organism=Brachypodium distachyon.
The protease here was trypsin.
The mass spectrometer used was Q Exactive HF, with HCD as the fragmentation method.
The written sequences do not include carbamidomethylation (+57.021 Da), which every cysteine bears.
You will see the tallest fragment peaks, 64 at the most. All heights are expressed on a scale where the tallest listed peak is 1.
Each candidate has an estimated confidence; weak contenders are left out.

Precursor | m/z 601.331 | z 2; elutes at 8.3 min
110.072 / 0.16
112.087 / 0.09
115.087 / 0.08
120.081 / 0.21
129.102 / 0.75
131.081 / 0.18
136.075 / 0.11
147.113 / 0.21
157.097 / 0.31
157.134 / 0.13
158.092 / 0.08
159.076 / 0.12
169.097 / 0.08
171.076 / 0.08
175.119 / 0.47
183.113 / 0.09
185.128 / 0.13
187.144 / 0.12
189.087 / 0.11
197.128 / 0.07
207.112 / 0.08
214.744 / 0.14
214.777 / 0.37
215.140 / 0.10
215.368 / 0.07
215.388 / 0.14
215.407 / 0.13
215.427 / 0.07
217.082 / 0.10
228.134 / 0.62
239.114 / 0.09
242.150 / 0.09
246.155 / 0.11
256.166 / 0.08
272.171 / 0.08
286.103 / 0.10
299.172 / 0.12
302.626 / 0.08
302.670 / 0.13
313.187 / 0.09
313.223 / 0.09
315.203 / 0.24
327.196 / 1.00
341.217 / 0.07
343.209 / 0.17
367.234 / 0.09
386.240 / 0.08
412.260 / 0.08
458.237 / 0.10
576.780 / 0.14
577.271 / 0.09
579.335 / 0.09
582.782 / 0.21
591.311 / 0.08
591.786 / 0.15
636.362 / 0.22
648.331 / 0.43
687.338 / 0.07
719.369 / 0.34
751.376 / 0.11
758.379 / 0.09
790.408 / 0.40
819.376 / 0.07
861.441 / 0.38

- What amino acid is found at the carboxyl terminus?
  Lysine, K.

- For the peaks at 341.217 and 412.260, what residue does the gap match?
  Spacing 71.043 -> alanine (A), residue mass 71.037.

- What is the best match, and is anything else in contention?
  GVALAAAGGGSGSVK
Confidence in the match: very high

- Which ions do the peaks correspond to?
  {"147.113": "y1", "591.311": "y7", "648.331": "y8", "719.369": "y9", "790.408": "y10", "861.441": "y11", "157.097": "b2", "228.134": "b3", "341.217": "b4", "412.260": "b5", "315.203": "y3-H2O", "129.102": "a2", "313.223": "a4", "256.166": "ALA internal"}

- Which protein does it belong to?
  Uncharacterized protein (LOC100833314, I1IJL2), residues 116 to 130.

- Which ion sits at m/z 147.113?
  mz=147.113; ion=y1; description=the last residue (K), charge 1+

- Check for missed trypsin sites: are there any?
  None.

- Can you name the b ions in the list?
  b2, b3, b4 and b5.